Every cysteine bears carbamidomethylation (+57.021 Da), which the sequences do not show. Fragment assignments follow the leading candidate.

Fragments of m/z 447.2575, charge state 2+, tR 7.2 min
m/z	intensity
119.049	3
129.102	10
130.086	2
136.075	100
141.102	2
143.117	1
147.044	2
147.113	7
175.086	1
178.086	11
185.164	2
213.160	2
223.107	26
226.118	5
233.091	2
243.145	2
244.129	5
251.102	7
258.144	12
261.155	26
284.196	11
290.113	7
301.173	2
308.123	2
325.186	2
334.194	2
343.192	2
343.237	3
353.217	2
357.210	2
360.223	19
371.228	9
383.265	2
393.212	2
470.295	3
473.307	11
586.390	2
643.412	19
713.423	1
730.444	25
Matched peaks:
  147.113 y1
  261.155 y2
  360.223 y3
  473.307 y4
  586.390 y5
  643.412 y6
  730.444 y7
  251.102 b2
  308.123 b3
  129.102 y1-H2O
  130.086 y1-NH3
  243.145 y2-H2O
  244.129 y2-NH3
  713.423 y7-NH3
  357.210 y7-NH3++
  233.091 b2-H2O
  290.113 b3-H2O
  223.107 a2
  185.164 int(IV-CO)
  213.160 int(IV)
  258.144 int(SGL)
  284.196 int(GLI)
  371.228 int(SGLI)
  383.265 int(GLIV)
  136.075 imm. Y
Candidate: YSGLIVNK, probability 99%
Chemical formula: C41H68N10O12 | Calculated monoisotopic mass: 892.5018 Da | Explained intensity: 88% | Backbone bonds with an ion: 7 of 7 | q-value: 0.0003 | Residues the ladder does not order: none

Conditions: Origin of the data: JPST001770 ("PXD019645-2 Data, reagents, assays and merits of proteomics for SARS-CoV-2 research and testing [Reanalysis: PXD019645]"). The protease used was trypsin. Recorded on Orbitrap Fusion Lumos.